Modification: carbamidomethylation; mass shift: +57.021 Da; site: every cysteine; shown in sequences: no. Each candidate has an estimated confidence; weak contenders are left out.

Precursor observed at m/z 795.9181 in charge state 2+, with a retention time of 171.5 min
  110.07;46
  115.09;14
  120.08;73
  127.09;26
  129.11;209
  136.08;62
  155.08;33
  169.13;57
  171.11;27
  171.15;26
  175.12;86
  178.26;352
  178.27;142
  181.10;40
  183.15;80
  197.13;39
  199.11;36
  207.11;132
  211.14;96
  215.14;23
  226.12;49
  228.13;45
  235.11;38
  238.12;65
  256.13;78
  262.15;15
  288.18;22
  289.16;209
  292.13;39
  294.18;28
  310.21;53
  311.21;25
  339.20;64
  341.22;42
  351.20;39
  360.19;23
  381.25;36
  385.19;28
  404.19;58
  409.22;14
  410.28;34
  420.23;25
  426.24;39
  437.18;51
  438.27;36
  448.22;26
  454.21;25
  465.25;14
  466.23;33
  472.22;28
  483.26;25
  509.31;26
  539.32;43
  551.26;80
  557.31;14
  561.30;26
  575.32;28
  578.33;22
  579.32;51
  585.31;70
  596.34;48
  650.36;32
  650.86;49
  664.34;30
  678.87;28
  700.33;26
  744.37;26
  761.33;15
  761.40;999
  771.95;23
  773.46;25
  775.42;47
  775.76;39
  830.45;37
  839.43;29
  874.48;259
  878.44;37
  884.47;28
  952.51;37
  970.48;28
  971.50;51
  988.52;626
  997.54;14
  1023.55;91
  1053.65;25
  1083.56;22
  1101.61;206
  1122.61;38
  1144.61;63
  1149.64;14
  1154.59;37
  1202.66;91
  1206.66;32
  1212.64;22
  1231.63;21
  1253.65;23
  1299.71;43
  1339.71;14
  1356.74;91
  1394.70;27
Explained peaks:
  120.08 imm F
  127.09 internal GP-CO
  155.08 internal GP
  171.11 internal PT-CO
  175.12 y1
  181.10 internal PT-H2O
  183.15 internal LP-CO
  197.13 internal TL-H2O
  199.11 internal PT
  207.11 a2
  211.14 internal LP
  215.14 internal TL
  228.13 internal LN
  235.11 b2
  238.12 internal GPT-H2O
  256.13 internal GPT
  289.16 y3
  292.13 b3
  341.22 internal LNL
  404.19 y4
  426.24 internal PTLN
  438.27 internal LNLP
  472.22 b5-H2O
  539.32 internal PTLNL
  551.26 y5
  585.31 b6-H2O
  650.36 y12 2+
  650.86 y12 2+ M+1
  664.34 y6
  678.87 y13 2+
  700.33 b7-NH3
  744.37 y7-NH3
  761.40 y7
  830.45 b8
  874.48 y8
  971.50 y9-NH3
  988.52 y9
  1023.55 b10-NH3
  1101.61 y10
  1202.66 y11
  1299.71 y12
  1339.71 y13-NH3
  1356.74 y13
Likeliest peptide: SFGPTLNLPIFDGGR - near certain, 99%
Mods: none
Precursor error: +0.9 ppm
Bond coverage: 12 of 14
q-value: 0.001
Organism: Rhizobium etli
Measured neutral mass: 1589.822 Da

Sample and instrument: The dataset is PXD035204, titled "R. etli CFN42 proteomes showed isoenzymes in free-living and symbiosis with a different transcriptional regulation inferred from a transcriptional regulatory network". Organism(s): Rhizobium etli CFN 42. Cells lysed in urea/CHAPS, reduced, alkylated with IAA, ethanol-precipitated, lysines chemically acetylated, trypsin-digested, SDC removed; nano-LC-MS/MS on Orbitrap, MaxQuant label-free identification. Enzyme: trypsin. Acquisition: HCD on LTQ.